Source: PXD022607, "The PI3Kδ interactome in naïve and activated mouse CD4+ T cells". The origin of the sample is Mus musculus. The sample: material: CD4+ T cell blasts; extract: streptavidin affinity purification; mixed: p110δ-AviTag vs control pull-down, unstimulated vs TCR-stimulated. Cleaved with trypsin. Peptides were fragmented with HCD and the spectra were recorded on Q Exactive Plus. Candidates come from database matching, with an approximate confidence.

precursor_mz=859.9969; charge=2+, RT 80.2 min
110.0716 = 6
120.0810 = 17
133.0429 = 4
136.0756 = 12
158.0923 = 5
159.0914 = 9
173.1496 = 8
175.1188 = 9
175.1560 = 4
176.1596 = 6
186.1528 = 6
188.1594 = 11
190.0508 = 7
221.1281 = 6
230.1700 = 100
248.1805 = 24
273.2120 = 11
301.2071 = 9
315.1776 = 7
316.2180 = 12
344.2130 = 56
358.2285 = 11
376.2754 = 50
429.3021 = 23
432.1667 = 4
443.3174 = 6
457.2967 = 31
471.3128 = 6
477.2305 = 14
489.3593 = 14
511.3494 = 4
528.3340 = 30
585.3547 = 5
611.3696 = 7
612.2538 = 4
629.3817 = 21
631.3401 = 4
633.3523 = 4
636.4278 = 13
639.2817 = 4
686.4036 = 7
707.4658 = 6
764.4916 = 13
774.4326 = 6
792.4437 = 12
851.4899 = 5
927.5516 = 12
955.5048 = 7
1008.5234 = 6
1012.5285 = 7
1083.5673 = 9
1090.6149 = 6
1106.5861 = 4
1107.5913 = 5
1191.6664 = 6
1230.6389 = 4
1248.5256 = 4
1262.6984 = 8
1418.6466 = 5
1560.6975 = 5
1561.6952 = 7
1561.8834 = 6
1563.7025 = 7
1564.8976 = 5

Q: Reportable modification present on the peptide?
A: Yes, report a TMT 6/10/11-plex tag on the N-terminus and a TMT 6/10/11-plex tag on K11.

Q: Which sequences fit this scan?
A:
1. [TMT6plex]-NIATYYGAFIK[TMT6plex], 99%

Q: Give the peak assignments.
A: 230.1700 [intact tag] | 344.2130 [b1] | 376.2754 [y1] | 457.2967 [b2] | 528.3340 [b3] | 429.3021 [a2] | 629.3817 [b4] | 120.0810 [F immonium] | 489.3593 [y2] | 764.4916 [y5] | 636.4278 [y3] | 927.5516 [y6] | 792.4437 [b5] | 136.0756 [Y immonium] | 316.2180 [a1] | 1083.5673 [b8] | 1262.6984 [y9] | 611.3696 [b4-H2O] | 1012.5285 [b7] | 955.5048 [b6] | 1191.6664 [y8] | 1090.6149 [y7] | 774.4326 [b5-H2O] | 707.4658 [y4] | 851.4899 [p-NH3²⁺] | 1230.6389 [b9]

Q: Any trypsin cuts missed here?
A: It has none.

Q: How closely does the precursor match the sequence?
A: The calculated m/z equals 859.9977; accordingly, the error equals -1.0 ppm.